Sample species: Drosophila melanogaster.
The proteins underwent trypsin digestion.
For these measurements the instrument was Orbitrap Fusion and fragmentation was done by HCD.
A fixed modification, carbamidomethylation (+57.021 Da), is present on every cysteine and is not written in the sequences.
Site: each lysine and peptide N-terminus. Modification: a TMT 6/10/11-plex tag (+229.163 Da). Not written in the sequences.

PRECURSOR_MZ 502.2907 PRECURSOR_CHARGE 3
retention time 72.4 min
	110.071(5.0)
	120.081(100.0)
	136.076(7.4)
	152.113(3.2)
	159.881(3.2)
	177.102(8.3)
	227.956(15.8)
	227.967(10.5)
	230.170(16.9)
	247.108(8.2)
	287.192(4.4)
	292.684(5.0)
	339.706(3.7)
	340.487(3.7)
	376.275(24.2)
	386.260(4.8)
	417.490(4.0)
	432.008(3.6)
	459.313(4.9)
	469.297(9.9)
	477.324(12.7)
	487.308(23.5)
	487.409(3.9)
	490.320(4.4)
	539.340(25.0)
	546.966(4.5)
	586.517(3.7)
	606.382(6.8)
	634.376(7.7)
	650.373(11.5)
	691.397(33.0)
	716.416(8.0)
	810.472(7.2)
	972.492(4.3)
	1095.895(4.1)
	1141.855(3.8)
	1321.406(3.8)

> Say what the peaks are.
120.081 [immonium F] | 136.076 [immonium Y] | 230.170 [whole tag] | 287.192 [b1] | 376.275 [y1] | 386.260 [b2] | 459.313 [a3] | 469.297 [b3-H2O] | 487.308 [b3] | 539.340 [y2] | 606.382 [a4] | 634.376 [b4] | 650.373 [y3-NH3] | 691.397 [b5]

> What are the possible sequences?
  GVTFGFQYK [high, 99%]

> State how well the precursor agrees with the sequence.
The calculated m/z is 502.2903, so the error is +0.7 ppm.

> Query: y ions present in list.
y1 and y2.